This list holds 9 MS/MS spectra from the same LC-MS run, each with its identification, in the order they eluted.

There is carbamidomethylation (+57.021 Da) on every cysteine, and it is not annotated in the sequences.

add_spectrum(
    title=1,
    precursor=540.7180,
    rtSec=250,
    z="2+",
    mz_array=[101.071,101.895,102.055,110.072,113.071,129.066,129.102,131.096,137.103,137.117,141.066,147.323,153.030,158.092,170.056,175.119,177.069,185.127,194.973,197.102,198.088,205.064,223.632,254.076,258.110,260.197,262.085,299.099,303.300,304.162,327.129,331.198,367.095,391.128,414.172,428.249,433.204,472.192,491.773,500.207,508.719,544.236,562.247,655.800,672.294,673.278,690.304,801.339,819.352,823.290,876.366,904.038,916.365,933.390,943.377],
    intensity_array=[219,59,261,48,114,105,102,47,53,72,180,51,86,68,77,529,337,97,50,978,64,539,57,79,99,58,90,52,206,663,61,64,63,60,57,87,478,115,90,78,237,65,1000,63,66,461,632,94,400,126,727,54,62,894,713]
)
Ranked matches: {"M(+15.99)GGEQEEER": "confident, 99%"}
Source protein: Nuclear migration protein nudC (NUDC, Q9Y266)
Measured neutral mass: 1079.421 Da
Matched peaks: 101.071 (imm(Q)), 102.055 (imm(E)), 141.066 (b(2)-CH4SO+), 158.092 (y(1)-NH3+), 175.119 (y(1)+), 177.069 (a(2)+), 198.088 (b(3)-CH4SO+), 205.064 (b(2)+), 258.110 (internal EQ), 262.085 (b(3)+), 304.162 (y(2)+), 327.129 (b(4)-CH4SO+), 391.128 (b(4)+), 433.204 (y(3)+), 508.719 (parent-CH4SO++), 544.236 (y(4)-H2O+), 562.247 (y(4)+), 672.294 (y(5)-H2O+), 673.278 (y(5)-NH3+), 690.304 (y(5)+), 801.339 (y(6)-H2O+), 819.352 (y(6)+), 876.366 (y(7)+), 916.365 (y(8)-NH3+), 933.390 (y(8)+)

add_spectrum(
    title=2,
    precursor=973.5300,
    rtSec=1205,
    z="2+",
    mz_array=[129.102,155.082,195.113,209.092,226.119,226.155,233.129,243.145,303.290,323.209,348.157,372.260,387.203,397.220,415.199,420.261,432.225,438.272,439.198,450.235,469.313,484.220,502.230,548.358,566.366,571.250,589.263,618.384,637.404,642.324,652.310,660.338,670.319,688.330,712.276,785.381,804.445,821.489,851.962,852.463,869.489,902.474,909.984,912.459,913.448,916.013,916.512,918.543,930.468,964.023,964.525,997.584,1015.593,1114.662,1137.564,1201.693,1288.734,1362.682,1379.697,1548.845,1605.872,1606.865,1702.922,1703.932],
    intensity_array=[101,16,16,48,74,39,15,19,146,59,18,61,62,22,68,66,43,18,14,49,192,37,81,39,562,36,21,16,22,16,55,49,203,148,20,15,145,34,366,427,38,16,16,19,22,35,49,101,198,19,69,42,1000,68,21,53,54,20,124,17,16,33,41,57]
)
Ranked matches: {"NKPGPYSSVPPPSAPPPKK at M+1": "probable, 90%"}
Source protein: Nucleolar and coiled-body phosphoprotein 1 (NOLC1, Q14978)
Measured neutral mass: 1945.045 Da (M+1 peak)
Matched peaks: 129.102 (y(1)-H2O+), 155.082 (internal PG), 195.113 (internal PP), 226.119 (b(2)-NH3+), 226.155 (internal KP), 243.145 (b(2)+), 323.209 (internal PPK), 348.157 (internal PYS), 372.260 (y(3)+), 397.220 (b(4)+), 415.199 (internal PGPY), 420.261 (internal PPPK), 450.235 (internal PPPSA), 469.313 (y(4)+), 502.230 (internal PGPYS), 566.366 (y(5)+), 589.263 (internal PGPYSS), 637.404 (y(6)+), 821.489 (y(8)+), 851.962 (y(17)++), 852.463 (y(17)++ M+1), 902.474 (a(9)+), 912.459 (b(9)-H2O+), 913.448 (b(9)-NH3+), 916.013 (y(18)++), 916.512 (y(18)++ M+1), 918.543 (y(9)+), 930.468 (b(9)+), 964.023 (parent-H2O++), 964.525 (parent-NH3++), 997.584 (y(10)-H2O+), 1015.593 (y(10)+), 1114.662 (y(11)+), 1201.693 (y(12)+), 1288.734 (y(13)+), 1362.682 (b(14)-NH3+), 1379.697 (b(14)+), 1548.845 (y(15)+), 1605.872 (y(16)+), 1606.865 (y(16)+ M+1), 1702.922 (y(17)+), 1703.932 (y(17)+ M+1)

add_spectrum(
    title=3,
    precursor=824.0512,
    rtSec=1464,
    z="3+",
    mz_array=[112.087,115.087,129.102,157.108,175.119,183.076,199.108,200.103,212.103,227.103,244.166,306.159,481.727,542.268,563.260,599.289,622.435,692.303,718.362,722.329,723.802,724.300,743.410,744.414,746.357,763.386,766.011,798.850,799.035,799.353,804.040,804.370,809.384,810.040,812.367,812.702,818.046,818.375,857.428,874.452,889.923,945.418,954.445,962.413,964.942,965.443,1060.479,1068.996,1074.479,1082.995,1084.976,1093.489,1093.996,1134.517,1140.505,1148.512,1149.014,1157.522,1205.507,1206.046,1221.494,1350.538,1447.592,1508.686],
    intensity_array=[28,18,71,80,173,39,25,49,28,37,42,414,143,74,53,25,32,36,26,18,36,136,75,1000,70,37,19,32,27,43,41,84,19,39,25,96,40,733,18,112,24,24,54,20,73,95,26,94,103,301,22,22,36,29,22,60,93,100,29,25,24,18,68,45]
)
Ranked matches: {"RQQEGFKPNYMENREQEMR": "confident, 99%"}
Source protein: Paraspeckle component 1 (PSPC1, Q8WXF1)
Measured neutral mass: 2469.132 Da
Matched peaks: 112.087 (imm(R-NH3)), 157.108 (y(1)-H2O+), 175.119 (y(1)+), 212.103 (internal PN), 306.159 (y(2)+), 481.727 (y(7)++), 542.268 (b(4)+), 563.260 (y(4)+), 599.289 (b(5)+), 692.303 (y(5)+), 718.362 (a(6)+), 746.357 (b(6)+), 798.850 (y(12)++), 799.353 (y(12)++ M+1), 818.046 (parent-H2O+++), 818.375 (parent-NH3+++), 857.428 (b(7)-NH3+), 874.452 (b(7)+), 889.923 (b(14)++), 945.418 (y(7)-NH3+), 954.445 (b(15)++), 964.942 (y(15)++), 965.443 (y(15)++ M+1), 1082.995 (b(17)++), 1084.976 (y(17)-NH3++), 1093.489 (y(17)++), 1093.996 (y(17)++ M+1), 1148.512 (b(18)++), 1149.014 (y(18)-NH3++), 1157.522 (y(18)++), 1205.507 (y(9)-NH3+), 1508.686 (b(12)+)

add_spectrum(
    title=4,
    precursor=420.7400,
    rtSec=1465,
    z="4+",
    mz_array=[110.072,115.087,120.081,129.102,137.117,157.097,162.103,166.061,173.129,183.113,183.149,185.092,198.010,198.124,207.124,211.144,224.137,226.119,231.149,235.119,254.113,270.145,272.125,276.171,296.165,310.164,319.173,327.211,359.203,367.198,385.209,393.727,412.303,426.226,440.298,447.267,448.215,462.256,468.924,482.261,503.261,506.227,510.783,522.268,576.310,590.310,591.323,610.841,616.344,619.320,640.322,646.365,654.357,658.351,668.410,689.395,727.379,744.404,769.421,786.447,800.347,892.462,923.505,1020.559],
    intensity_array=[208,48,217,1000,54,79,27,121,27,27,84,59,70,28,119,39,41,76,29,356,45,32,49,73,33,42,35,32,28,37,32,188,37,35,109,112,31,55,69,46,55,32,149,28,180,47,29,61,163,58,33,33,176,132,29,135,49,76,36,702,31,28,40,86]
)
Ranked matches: {"FKPSSLPHPLEGSRK": "probable, 90%"}
Source protein: Opioid growth factor receptor (OGFR, Q9NZT2)
Measured neutral mass: 1678.931 Da
Matched peaks: 110.072 (imm(H)), 120.081 (imm(F)), 129.102 (y(1)-H2O+), 157.097 (internal PS-CO), 183.149 (internal LP-CO), 185.092 (internal PS), 207.124 (internal PH-CO), 211.144 (internal LP), 224.137 (y(4)++), 235.119 (internal PH), 254.113 (internal PSS-H2O), 272.125 (internal PSS), 276.171 (b(2)+), 385.209 (internal PSSL), 393.727 (y(7)++), 447.267 (y(4)+), 462.256 (y(8)++), 468.924 (y(13)+++), 482.261 (internal PSSLP), 510.783 (y(9)++), 576.310 (y(5)+), 610.841 (y(11)++), 619.320 (internal PSSLPH), 654.357 (y(12)++), 689.395 (y(6)+), 769.421 (y(7)-NH3+), 786.447 (y(7)+), 923.505 (y(8)+), 1020.559 (y(9)+)

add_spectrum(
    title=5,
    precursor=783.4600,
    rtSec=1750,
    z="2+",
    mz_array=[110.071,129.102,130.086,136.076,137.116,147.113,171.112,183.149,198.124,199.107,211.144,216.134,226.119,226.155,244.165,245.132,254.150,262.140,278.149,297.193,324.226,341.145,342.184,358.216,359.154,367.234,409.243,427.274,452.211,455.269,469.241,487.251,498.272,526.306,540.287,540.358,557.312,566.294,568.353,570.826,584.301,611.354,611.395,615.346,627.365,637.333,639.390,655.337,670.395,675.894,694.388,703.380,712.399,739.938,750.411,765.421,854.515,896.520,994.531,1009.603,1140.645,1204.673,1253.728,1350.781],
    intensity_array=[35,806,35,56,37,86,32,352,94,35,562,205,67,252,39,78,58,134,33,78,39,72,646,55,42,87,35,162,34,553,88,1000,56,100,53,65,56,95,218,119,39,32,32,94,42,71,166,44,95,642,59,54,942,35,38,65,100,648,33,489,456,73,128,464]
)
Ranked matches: {"SKPLMLIAPKPQDK": "confident, 99%"}
Source protein: Activity-dependent neuroprotector homeobox protein (ADNP, Q9H2P0)
Measured neutral mass: 1564.905 Da
Matched peaks: 129.102 (y(1)-H2O+), 130.086 (y(1)-NH3+), 147.113 (y(1)+), 183.149 (internal PL-CO), 198.124 (b(2)-H2O+), 199.107 (b(2)-NH3+), 211.144 (internal PL), 216.134 (b(2)+), 226.119 (internal PQ), 226.155 (internal KP), 245.132 (internal LM), 262.140 (y(2)+), 297.193 (internal APK), 341.145 (internal PQD), 342.184 (internal PLM), 358.216 (internal LML), 409.243 (b(4)-NH3+), 455.269 (internal PLML), 469.241 (y(4)-H2O+), 487.251 (y(4)+), 540.287 (b(5)-NH3+), 557.312 (b(5)+), 566.294 (internal PKPQD), 568.353 (internal PLMLI), 570.826 (y(10)++), 615.346 (y(5)+), 627.365 (y(11)++), 639.390 (internal PLMLIA), 670.395 (b(6)+), 675.894 (y(12)++), 694.388 (y(6)-H2O+), 712.399 (y(6)+), 739.938 (y(13)++), 765.421 (y(7)-H2O+), 854.515 (b(8)+), 896.520 (y(8)+), 1009.603 (y(9)+), 1140.645 (y(10)+), 1253.728 (y(11)+), 1350.781 (y(12)+)

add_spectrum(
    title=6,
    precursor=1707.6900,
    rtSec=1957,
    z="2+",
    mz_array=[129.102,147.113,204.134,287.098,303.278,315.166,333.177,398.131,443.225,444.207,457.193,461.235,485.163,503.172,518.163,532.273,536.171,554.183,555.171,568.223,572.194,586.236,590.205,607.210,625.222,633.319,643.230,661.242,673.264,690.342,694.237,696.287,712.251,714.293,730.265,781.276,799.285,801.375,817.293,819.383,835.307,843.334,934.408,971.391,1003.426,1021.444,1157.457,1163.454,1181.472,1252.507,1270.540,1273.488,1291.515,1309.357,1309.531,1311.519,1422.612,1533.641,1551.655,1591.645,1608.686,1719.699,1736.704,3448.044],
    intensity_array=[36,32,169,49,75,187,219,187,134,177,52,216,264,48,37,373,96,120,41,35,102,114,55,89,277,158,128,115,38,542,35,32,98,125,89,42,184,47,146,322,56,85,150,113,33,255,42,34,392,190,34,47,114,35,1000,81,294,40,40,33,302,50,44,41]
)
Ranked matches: {"EGGGDSSASSPTEEEQEQGEIGACSDEGTAQEGK at M+1": "probable, 90%"}
Source protein: MARCKS-related protein (MARCKSL1, P49006)
Measured neutral mass: 3413.365 Da (M+1 peak)
Matched peaks: 129.102 (y(1)-H2O+), 147.113 (y(1)+), 204.134 (y(2)+), 287.098 (internal GGGD), 315.166 (y(3)-H2O+), 333.177 (y(3)+), 398.131 (b(5)-H2O+), 443.225 (y(4)-H2O+), 444.207 (y(4)-NH3+), 457.193 (internal PTEE), 461.235 (y(4)+), 485.163 (b(6)-H2O+), 503.172 (b(6)+), 532.273 (y(5)+), 572.194 (b(7)-H2O+), 586.236 (internal PTEEE), 590.205 (b(7)+), 633.319 (y(6)+), 643.230 (b(8)-H2O+), 661.242 (b(8)+), 690.342 (y(7)+), 714.293 (internal PTEEEQ), 730.265 (b(9)-H2O+), 801.375 (y(8)-H2O+), 817.293 (b(10)-H2O+), 819.383 (y(8)+), 835.307 (b(10)+), 934.408 (y(9)+), 1003.426 (y(10)-H2O+), 1021.444 (y(10)+), 1163.454 (y(11)-H2O+), 1181.472 (y(11)+), 1252.507 (y(12)+), 1273.488 (b(14)-H2O+), 1309.531 (y(13)+), 1422.612 (y(14)+), 1533.641 (y(15)-H2O+), 1551.655 (y(15)+), 1591.645 (y(16)-NH3+), 1608.686 (y(16)+), 1719.699 (y(17)-NH3+)

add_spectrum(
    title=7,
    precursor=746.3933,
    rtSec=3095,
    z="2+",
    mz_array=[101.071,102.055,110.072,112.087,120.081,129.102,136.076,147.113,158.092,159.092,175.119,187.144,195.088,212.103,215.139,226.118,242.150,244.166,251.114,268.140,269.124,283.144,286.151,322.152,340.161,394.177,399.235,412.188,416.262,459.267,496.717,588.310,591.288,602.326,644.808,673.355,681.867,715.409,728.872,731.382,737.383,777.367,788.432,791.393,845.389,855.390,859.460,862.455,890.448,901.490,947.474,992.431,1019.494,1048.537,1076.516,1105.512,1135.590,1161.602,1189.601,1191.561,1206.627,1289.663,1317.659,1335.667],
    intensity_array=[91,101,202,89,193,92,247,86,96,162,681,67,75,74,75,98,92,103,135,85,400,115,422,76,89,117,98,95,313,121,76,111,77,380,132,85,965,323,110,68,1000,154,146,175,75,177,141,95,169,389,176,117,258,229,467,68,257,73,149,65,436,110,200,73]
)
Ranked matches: {"ERASFWLGELQR": "probable, 90%"}
Source protein: Transportin-3 (TNPO3, Q9Y5L0)
Measured neutral mass: 1490.772 Da
Matched peaks: 101.071 (imm(Q)), 102.055 (a(1)+), 112.087 (imm(R-NH3)), 120.081 (imm(F)), 158.092 (y(1)-NH3+), 159.092 (imm(W)), 175.119 (y(1)+), 242.150 (internal LQ), 268.140 (b(2)-H2O+), 269.124 (b(2)-NH3+), 286.151 (b(2)+), 340.161 (b(3)-NH3+), 399.235 (y(3)-NH3+), 416.262 (y(3)+), 591.288 (b(5)+), 602.326 (y(5)+), 673.355 (y(11)-NH3++), 681.867 (y(11)++), 715.409 (y(6)+), 737.383 (parent-H2O++), 777.367 (b(6)+), 862.455 (a(7)+), 890.448 (b(7)+), 901.490 (y(7)+), 947.474 (b(8)+), 1076.516 (b(9)+), 1135.590 (y(9)+), 1161.602 (a(10)+), 1189.601 (b(10)+), 1206.627 (y(10)+), 1289.663 (a(11)+), 1317.659 (b(11)+)

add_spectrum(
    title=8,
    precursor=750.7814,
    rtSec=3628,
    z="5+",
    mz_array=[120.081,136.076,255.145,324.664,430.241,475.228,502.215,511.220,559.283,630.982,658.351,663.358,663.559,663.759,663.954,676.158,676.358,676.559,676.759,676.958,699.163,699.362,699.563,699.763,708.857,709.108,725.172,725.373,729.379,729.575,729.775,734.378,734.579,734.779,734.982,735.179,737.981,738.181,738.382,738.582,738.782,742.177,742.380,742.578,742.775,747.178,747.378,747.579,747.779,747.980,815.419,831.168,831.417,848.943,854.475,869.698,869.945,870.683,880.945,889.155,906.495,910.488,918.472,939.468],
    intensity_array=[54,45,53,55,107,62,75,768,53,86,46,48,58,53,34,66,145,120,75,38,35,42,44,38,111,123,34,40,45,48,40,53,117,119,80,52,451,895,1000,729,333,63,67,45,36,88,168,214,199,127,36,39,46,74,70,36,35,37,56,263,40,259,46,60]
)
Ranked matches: {"EEDGRYRDPTTVTTLRVPVFRPMDLM(+15.99)VEASPR": "probable, 85%"}
Source protein: Serine/threonine-protein phosphatase 2A 55 kDa regulatory subunit B alpha isoform (PPP2R2A, P63151)
Measured neutral mass: 3748.871 Da
Matched peaks: 120.081 (imm(F)), 136.076 (imm(Y)), 255.145 (y(2)-NH3+), 430.241 (y(4)+), 502.215 (b(8)-H2O++), 511.220 (b(8)++), 559.283 (y(5)+), 630.982 (b(16)+++), 658.351 (y(6)+), 676.158 (y(29)^5), 676.358 (y(29)^5 M+1), 676.559 (y(29)^5 M+2), 676.759 (y(29)^5 M+3), 699.163 (y(30)^5), 699.362 (y(30)^5 M+1), 699.563 (y(30)^5 M+2), 699.763 (y(30)^5 M+3), 729.379 (b(19)+++), 737.981 (parent-CH4SO^5), 738.181 (parent-CH4SO^5 M+1), 738.382 (parent-CH4SO^5 M+2), 738.582 (parent-CH4SO^5 M+3), 747.178 (parent-H2O^5), 747.378 (parent-NH3^5), 747.579 (parent-NH3^5 M+1), 747.779 (parent-NH3^5 M+2), 747.980 (parent-NH3^5 M+3), 848.943 (y(15)-CH4SO++), 854.475 (y(8)-CH4SO+), 880.945 (y(15)++), 910.488 (y(24)+++), 918.472 (y(8)+)

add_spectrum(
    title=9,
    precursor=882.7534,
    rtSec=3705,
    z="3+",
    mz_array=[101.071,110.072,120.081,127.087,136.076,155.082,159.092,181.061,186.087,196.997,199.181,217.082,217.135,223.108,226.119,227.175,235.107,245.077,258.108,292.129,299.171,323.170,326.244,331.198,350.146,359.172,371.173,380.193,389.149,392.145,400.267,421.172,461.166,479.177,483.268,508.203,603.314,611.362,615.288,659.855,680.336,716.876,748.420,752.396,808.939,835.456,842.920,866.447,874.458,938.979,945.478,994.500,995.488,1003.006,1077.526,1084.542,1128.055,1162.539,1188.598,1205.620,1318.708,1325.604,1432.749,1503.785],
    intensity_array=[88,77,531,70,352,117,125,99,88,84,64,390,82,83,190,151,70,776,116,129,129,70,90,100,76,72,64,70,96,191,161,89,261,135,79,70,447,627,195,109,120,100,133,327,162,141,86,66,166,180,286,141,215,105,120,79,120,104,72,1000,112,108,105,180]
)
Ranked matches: {"DEFSYQEMIANLPLCSHPNPRK": "confident, 99%"}
Source protein: Spermidine synthase (SRM, P19623)
Measured neutral mass: 2645.238 Da
Matched peaks: 101.071 (imm(Q)), 110.072 (imm(H)), 120.081 (imm(F)), 136.076 (imm(Y)), 186.087 (internal AN), 217.082 (a(2)+), 235.107 (internal FS), 245.077 (b(2)+), 258.108 (internal QE), 292.129 (internal YQ), 299.171 (internal IAN), 371.173 (internal PLC), 389.149 (internal QEM), 392.145 (b(3)+), 400.267 (y(3)+), 421.172 (internal YQE), 461.166 (b(4)-H2O+), 479.177 (b(4)+), 508.203 (internal SYQE), 603.314 (y(10)++), 611.362 (y(5)+), 659.855 (y(11)++), 716.876 (y(12)++), 748.420 (y(6)+), 752.396 (y(13)++), 808.939 (y(14)++), 835.456 (y(7)+), 874.458 (y(15)++), 938.979 (y(16)++), 994.500 (y(17)-NH3++), 995.488 (y(8)+), 1003.006 (y(17)++), 1084.542 (y(18)++), 1128.055 (y(19)++), 1188.598 (y(10)-NH3+), 1205.620 (y(10)+), 1318.708 (y(11)+), 1432.749 (y(12)+), 1503.785 (y(13)+)

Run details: Derived from Homo sapiens. Sample conditions: strain: HEK293; material: cells; extract: total proteome; method: SILAC labelling; fraction: 04. Digestion protease: trypsin. Fragmentation type: HCD.